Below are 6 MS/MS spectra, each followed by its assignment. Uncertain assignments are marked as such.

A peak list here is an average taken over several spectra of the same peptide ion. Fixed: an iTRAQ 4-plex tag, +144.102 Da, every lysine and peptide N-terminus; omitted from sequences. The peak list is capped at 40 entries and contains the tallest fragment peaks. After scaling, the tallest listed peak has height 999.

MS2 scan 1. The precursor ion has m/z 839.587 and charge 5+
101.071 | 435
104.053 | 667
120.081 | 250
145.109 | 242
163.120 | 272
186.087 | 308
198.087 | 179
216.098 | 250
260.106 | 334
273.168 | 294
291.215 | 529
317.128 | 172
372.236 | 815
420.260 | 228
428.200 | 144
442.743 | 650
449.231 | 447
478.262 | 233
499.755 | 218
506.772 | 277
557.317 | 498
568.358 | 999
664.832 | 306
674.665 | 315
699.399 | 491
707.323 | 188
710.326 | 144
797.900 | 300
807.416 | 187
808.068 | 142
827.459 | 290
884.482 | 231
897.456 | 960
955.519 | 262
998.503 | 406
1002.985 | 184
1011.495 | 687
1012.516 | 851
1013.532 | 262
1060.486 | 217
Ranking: {"QVPVMQGAGMQGASMQGGSQPGGFS[Phospho]PGQSQVTPQDHEK": "probable"}
Protein: Cleavage stimulation factor subunit 2 (Cstf2, Q8BIQ5)
Marked peaks: 568.358 b4, 897.456 y6, 372.236 b2, 1011.495 y18-H3PO4^2+, 104.053 imm. M, 291.215 y1, 557.317 y3, 699.399 b5, 449.231 y6^2+, 101.071 imm. Q, 998.503 y7, 260.106 int. MQ, 186.087 int. QG, 797.900 y13^2+, 273.168 b1, 827.459 b6, 955.519 b8, 216.098 int. SQ, 120.081 imm. F, 145.109 cleaved tag, 884.482 b7, 420.260 y2, 499.755 y7^2+, 1060.486 y18^2+, 707.323 y18^3+, 198.087 int. SQ-H2O, 317.128 int. MQG

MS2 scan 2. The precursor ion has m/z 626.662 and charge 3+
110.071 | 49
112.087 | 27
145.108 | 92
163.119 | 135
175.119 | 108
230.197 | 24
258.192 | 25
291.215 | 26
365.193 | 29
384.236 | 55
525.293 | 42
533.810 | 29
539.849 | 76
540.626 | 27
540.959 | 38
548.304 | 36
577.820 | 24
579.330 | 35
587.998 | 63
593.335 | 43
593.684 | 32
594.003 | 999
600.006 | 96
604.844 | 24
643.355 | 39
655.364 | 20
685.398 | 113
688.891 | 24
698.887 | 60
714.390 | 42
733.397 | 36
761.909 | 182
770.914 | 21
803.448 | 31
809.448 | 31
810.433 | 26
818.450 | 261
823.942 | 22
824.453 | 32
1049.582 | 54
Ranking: {"LGS[Phospho]STAAPQRPIATQR": "probable"}
Protein: Microtubule-associated protein RP/EB family member 1 (Mapre1, Q61166)
Marked peaks: 594.003 precursor-H3PO4^3+, 761.909 y15-H3PO4^2+, 685.398 y6, 175.119 y1, 145.108 cleaved tag, 698.887 y13^2+, 384.236 b3-H3PO4, 1049.582 y9-NH3, 525.293 y9-NH3^2+, 714.390 b7-H3PO4, 643.355 b6-H3PO4, 733.397 y14-H3PO4^2+, 548.304 b10-H3PO4^2+, 803.448 b15-H3PO4^2+, 533.810 y9^2+, 112.087 imm. R-NH3, 258.192 b1, 604.844 y11^2+, 230.197 a1, 688.891 b13-H3PO4^2+, 655.364 y12^2+

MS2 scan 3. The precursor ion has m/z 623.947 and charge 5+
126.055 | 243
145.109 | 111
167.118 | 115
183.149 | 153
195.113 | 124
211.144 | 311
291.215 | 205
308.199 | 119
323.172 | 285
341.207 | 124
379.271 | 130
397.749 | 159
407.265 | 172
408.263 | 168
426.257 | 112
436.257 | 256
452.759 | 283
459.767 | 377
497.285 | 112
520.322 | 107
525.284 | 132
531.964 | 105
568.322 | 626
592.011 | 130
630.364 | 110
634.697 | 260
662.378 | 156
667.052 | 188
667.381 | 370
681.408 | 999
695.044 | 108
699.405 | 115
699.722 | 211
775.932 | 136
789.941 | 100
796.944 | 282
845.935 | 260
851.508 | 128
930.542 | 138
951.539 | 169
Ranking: {"TPPGALLGAPPPLVPAPRPSS[Phospho]PPRAPGPAR": "favoured", "TPPGALLGAPPPLVPAPRPS[Phospho]SPPRAPGPAR": "outside chance"}
The doubt is over which residue is modified.
Protein: Probable fibrosin-1 (Fbrs, Q8R089)
Marked peaks (best match): 681.408 b6, 568.322 b5, 459.767 y9^2+, 211.144 int. PL, 323.172 int. PPGA, 796.944 y16-H3PO4^2+, 845.935 y16^2+, 436.257 int. PPGAL, 699.722 y20^3+, 407.265 int. PPLV, 951.539 y19-H3PO4^2+, 183.149 int. PL-CO, 851.508 b8, 195.113 int. PP, 308.199 int. PPL, 167.118 int. PP-CO, 497.285 b4, 145.109 cleaved tag

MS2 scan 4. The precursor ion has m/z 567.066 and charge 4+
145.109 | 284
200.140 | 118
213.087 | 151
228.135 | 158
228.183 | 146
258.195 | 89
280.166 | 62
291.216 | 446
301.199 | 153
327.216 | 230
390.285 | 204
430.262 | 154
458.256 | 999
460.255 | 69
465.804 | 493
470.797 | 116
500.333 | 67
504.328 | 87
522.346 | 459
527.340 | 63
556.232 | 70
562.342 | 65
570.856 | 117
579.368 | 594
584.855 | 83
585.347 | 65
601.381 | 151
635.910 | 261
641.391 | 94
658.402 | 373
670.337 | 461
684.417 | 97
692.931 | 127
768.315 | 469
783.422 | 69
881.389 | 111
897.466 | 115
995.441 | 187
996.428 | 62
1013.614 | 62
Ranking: {"IS[Phospho]MPDLNLNLKGPNVK": "secure"}
Marked peaks: 458.256 b3-H3PO4, 579.368 y8^2+, 465.804 y6^2+, 768.315 b5, 670.337 b5-H3PO4, 522.346 y7^2+, 291.216 y1, 658.402 y5, 145.109 cleaved tag, 635.910 y9^2+, 327.216 b2-H3PO4, 390.285 y2, 995.441 b7, 228.135 int. LN, 213.087 int. PD, 601.381 y4, 692.931 y10^2+, 200.140 int. LN-CO, 570.856 y8-NH3^2+, 897.466 b7-H3PO4, 684.417 y10-NH3^2+, 258.195 b1, 504.328 y3, 556.232 b3, 783.422 b6-H3PO4, 500.333 int. NLK, 996.428 b7 isotope

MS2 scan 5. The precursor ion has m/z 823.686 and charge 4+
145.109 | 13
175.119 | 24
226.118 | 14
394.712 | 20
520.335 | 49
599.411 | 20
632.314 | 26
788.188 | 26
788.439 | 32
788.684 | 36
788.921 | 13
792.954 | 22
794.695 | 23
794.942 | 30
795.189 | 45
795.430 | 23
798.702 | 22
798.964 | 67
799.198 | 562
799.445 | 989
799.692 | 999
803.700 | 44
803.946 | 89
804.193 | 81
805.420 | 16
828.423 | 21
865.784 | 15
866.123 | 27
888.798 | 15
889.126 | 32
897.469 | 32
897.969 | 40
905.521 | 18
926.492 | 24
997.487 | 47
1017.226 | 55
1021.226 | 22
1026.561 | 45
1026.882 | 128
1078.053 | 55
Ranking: {"KLS[Phospho]LGGGRPYTPSPQVGTIPERPSWSR": "probable"}
Protein: Serine/threonine-protein kinase ULK1 (Ulk1, O70405)
Marked peaks: 799.692 precursor-H3PO4^4+ 2nd isotope, 799.445 precursor-H3PO4^4+ isotope, 799.198 precursor-H3PO4^4+, 1078.053 y19^2+, 520.335 b8-H3PO4^2+, 997.487 y8-NH3, 897.969 y16^2+ isotope, 897.469 y16^2+, 866.123 y24^3+ isotope, 632.314 y5, 175.119 y1, 792.954 b13-H3PO4^2+, 599.411 b3-H3PO4, 394.712 y6^2+, 905.521 b15-H3PO4^2+, 805.420 y14^2+, 865.784 y24^3+, 145.109 cleaved tag

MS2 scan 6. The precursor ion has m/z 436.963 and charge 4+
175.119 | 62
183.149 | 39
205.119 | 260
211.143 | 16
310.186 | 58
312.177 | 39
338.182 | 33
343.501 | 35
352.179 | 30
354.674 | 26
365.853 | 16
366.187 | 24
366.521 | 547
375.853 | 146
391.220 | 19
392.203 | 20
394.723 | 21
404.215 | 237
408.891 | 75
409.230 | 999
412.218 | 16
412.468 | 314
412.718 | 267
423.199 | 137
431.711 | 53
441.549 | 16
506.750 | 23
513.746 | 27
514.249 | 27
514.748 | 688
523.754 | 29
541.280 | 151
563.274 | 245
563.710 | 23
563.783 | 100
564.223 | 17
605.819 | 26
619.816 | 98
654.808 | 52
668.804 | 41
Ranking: unknown

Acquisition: Origin (species): Mus musculus. For these spectra the fragmentation method was HCD.